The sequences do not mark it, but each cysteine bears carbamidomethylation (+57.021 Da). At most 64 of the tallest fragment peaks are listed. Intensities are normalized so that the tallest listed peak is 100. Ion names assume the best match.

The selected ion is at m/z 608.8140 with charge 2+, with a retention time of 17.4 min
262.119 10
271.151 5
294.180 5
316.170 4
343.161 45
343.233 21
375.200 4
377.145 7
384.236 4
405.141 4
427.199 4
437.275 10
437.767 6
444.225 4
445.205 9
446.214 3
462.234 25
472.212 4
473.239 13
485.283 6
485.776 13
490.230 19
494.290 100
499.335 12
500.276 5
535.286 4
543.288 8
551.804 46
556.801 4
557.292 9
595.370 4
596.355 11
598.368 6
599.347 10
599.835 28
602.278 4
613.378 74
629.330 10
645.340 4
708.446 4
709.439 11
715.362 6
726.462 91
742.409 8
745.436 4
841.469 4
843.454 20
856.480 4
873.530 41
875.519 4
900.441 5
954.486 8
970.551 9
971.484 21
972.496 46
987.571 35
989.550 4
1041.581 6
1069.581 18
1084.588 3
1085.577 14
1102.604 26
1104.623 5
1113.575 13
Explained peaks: 500.28 [y5], 629.33 [y6], 742.41 [y7], 843.45 [y8], 972.50 [y9], 1085.58 [y10], 543.29 [y10²⁺], 954.49 [y9-H2O]
Top candidate: MIETIEQGAPK
Confidence in the match: very likely
PTMs: none
Chemical formula: C52H89N13O18S
Matched intensity: 12%
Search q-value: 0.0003
Source protein: Fumarylacetoacetate hydrolase (MXAN_6349, Q1CYQ0)
Position in protein: 282-292
Organism: Myxococcus xanthus
Observed mass: 1215.613 Da
Residues the ladder does not order: Q7-K11
Further peaks fit a co-eluting peptide: LDNFINRPVK [z=2] - 343.16 [b3], 343.23 [y3], 490.23 [b4], 499.34 [y4], 613.38 [y5], 726.46 [y6], 873.53 [y7], 987.57 [y8], 1069.58 [b9], 1102.60 [y9]

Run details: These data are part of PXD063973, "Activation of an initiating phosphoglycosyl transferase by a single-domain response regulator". Sample organism: Myxococcus xanthus DK 1622. Conditions of this sample: strain: DK1622 background; material: cells. The peptides come from proteins digested with trypsin. Note that the data were acquired on Orbitrap Exploris 480 with HCD fragmentation.